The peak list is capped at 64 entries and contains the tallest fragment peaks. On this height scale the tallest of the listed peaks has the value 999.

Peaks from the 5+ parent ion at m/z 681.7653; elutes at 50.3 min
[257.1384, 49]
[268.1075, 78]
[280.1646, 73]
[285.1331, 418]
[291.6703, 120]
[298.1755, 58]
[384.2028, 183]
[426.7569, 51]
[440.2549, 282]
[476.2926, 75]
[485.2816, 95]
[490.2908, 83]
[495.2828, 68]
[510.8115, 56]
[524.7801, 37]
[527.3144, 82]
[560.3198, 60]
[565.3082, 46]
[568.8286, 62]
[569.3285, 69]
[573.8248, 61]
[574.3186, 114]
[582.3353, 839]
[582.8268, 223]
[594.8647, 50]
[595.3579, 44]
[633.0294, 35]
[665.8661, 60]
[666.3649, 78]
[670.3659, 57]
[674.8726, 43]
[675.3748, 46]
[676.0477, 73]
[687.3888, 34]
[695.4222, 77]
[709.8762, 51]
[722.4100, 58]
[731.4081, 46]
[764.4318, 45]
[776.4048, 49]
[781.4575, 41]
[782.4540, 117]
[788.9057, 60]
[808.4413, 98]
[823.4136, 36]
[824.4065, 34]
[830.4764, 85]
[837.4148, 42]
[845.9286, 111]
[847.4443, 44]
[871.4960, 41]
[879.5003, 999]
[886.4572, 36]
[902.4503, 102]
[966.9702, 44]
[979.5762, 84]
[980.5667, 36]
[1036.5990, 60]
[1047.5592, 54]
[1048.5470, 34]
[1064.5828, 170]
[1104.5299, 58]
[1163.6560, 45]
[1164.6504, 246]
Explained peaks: y12++ (666.3649) | y13++ (709.8762) | y15++ (788.9057) | y16++ (845.9286) | b9++ (510.8115) | b11++ (594.8647) | b16++ (808.4413) | y16-NH3++ (837.4148) | y17-H2O++ (886.4572)
Proposed sequence: KKPTPIQLNPAPDGSAVNGTSSAETNLEALQKK, weak, 60%; alternatively anything else, weak, 40%
Observed mass: 3403.790 Da

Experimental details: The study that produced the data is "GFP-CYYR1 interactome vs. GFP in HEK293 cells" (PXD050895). Organism(s): Homo sapiens. Recorded for this sample: strain: HEK293; material: cell lysate; extract: GFP-Trap affinity pull-down. Proteins were cut into peptides with trypsin. MS/MS on Q Exactive HF-X, fragmentation by HCD.